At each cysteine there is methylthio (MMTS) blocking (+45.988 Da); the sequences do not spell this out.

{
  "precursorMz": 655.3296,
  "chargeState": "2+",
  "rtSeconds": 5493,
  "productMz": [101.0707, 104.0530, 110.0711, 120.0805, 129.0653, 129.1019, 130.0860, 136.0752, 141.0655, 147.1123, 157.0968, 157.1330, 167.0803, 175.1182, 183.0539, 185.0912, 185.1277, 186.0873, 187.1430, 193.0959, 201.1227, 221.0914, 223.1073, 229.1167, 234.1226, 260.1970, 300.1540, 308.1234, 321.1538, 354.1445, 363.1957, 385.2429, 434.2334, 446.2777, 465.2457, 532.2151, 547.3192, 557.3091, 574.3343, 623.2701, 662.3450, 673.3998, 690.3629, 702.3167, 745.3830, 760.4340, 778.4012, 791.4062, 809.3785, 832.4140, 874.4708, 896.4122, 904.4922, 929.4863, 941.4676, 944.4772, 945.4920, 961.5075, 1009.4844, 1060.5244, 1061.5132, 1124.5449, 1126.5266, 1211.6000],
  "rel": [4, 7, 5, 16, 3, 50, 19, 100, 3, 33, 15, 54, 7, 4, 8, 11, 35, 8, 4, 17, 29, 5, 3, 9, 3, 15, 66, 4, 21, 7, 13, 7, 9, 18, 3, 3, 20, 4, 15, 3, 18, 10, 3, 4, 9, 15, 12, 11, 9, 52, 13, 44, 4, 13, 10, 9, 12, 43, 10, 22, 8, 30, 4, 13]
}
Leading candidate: AGGYSNSVQWIK, 99%
Mods: none
Elemental formula: C59H88N16O18
Explained intensity: 35%
Backbone bonds with an ion: 10 of 11
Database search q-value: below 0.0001
From protein: Uncharacterized protein YOL098C (YOL098C, Q12496)
Organism: Saccharomyces cerevisiae
Measured neutral mass: 1308.645 Da
Labelled peaks: 147.1123 (y1), 260.1970 (y2), 446.2777 (y3), 574.3343 (y4), 673.3998 (y5), 760.4340 (y6), 874.4708 (y7), 961.5075 (y8), 129.0653 (b2), 186.0873 (b3), 129.1019 (y1-H2O), 130.0860 (y1-NH3), 557.3091 (y4-NH3), 944.4772 (y8-NH3), 532.2151 (b6-H2O), 101.0707 (a2), 308.1234 (GYS internal), 136.0752 (Y immonium)

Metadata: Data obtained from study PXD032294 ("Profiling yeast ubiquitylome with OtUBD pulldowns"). Sample from Saccharomyces cerevisiae. The sample: material: whole cell lysate, affinity pulldown eluate; medium: YPD; time: mid-exponential phase. Peptides were produced with trypsin as the protease. Instrument: Q Exactive.